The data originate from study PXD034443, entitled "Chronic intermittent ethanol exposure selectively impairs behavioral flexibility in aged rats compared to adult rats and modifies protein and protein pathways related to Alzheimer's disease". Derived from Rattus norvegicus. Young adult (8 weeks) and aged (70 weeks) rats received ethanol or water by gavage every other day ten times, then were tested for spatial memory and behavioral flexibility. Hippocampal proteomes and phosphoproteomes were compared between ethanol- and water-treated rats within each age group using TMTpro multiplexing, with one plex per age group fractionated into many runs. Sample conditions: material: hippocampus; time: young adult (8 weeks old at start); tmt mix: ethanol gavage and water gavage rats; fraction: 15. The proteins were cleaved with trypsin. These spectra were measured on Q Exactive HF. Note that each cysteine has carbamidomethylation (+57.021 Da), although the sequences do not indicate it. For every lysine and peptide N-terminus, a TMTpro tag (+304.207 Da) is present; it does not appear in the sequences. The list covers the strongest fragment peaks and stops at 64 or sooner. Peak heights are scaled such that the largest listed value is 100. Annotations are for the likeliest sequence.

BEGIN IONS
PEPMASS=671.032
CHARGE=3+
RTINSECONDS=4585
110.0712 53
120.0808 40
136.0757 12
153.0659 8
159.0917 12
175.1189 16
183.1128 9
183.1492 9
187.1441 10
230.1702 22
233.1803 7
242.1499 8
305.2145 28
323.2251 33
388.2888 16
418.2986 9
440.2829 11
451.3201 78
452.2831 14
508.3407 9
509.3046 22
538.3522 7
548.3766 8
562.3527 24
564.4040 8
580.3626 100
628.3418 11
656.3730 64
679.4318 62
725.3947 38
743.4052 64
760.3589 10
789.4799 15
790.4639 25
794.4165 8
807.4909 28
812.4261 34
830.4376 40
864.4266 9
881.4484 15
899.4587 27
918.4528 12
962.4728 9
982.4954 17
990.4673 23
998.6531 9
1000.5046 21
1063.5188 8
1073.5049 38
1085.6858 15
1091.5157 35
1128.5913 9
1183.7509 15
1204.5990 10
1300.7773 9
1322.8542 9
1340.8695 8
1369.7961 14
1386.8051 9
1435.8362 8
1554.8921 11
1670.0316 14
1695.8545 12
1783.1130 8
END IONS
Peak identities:
120.0808  immonium F
242.1499  int LQ
305.2145  tag ion
451.3201  y1
452.2831  b1
509.3046  b2
562.3527  y2-H2O
580.3626  y2
656.3730  b3
679.4318  y3
725.3947  b4-H2O
743.4052  b4
789.4799  y4-H2O
790.4639  y4-NH3
807.4909  y4
812.4261  b5-H2O
830.4376  b5
962.4728  a6
990.4673  b6
1063.5188  a7
1073.5049  b7-H2O
1091.5157  b7
1204.5990  b8
What it could be:
* FGFSSCTLQVEK (confident, 99%)
Mods: only the fixed ones
Calculated monoisotopic mass: 2010.0741 Da
Intensity explained: 60%
Backbone bonds with an ion: 11 of 11
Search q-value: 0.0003